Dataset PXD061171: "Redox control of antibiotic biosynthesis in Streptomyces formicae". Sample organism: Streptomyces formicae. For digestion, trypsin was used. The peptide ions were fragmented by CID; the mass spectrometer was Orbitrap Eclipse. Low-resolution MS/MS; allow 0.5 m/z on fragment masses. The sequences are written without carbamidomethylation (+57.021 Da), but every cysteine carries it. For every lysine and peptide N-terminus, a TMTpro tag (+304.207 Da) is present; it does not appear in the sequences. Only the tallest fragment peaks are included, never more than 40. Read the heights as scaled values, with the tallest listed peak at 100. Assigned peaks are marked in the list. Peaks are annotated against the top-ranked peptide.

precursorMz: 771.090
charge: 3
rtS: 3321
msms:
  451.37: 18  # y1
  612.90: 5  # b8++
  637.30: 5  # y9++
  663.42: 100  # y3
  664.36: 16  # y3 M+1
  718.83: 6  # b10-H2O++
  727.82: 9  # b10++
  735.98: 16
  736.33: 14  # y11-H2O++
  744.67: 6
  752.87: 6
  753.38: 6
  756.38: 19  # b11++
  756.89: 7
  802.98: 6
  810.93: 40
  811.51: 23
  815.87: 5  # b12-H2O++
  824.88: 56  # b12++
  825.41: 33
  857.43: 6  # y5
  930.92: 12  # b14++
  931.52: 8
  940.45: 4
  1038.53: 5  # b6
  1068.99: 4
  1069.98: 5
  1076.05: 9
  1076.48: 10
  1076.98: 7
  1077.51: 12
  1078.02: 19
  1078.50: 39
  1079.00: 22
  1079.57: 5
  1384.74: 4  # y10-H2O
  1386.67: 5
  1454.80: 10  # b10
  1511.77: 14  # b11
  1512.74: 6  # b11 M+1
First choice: RLFTSESVTEGHPDK
Conf.: 0.90
Chemical formula: C89[13C]14H165N23[15N]4O32
Share of listed intensity explained: 52%
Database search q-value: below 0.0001
Taxon: Streptomyces formicae
Measured neutral mass: 2310.248 Da
Residues the ladder does not order: R1-E6, S7-V8, T9-E10, P13-D14